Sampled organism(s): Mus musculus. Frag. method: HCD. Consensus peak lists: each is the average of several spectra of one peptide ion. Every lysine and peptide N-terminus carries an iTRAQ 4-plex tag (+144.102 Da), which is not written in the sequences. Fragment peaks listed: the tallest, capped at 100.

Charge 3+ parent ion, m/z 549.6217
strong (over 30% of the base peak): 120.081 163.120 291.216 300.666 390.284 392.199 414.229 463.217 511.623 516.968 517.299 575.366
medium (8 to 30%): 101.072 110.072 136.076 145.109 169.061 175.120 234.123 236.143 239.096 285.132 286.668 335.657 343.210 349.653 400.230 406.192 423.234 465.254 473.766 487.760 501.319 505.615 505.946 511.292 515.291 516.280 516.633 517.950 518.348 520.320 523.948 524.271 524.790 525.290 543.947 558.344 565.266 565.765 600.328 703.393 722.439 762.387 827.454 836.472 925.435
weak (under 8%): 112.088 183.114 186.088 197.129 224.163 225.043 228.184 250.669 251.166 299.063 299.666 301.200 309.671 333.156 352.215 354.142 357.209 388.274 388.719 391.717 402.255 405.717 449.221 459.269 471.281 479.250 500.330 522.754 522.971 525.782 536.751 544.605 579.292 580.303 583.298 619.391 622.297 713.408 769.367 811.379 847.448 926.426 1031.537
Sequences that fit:
- TRS[Phospho]EINFGQVK: 95%
Molecular formula: C63[13C]6H116N19[15N]2O23P
Protein: Mitogen-activated protein kinase kinase kinase kinase 3 (Map4k3, Q99JP0)
Protein positions: 327-337
Taxon: Mus musculus
Peak identities:
291.216 → y1
390.284 → y2
120.081 → imm F
575.366 → y4
517.299 → parent-H3PO4+++ 13C
414.229 → b6-H3PO4++
463.217 → b6++
300.666 → b4-H3PO4++
516.968 → parent-H3PO4+++
501.319 → y3-NH3
516.280 → b8-H3PO4++
722.439 → y5
236.143 → b3-H3PO4++
827.454 → b6-H3PO4
349.653 → b4++
145.109 → tag ion
836.472 → y6
487.760 → b7-H3PO4++
600.328 → b4-H3PO4
558.344 → y4-NH3
285.132 → b3++
406.192 → b5++
925.435 → b6
518.348 → y3
543.947 → parent-NH3+++
565.765 → b8++ 13C
101.072 → imm Q
565.266 → b8++
186.088 → int. GQ
580.303 → b9-H3PO4++
536.751 → b7++
357.209 → b5-H3PO4++
402.255 → b2
471.281 → b3-H3PO4
251.166 → y3-NH3++
500.330 → y3-H2O
713.408 → b5-H3PO4
1031.537 → b8-H3PO4
811.379 → b5
926.426 → b6 13C
112.088 → imm R-NH3
333.156 → int. FGQ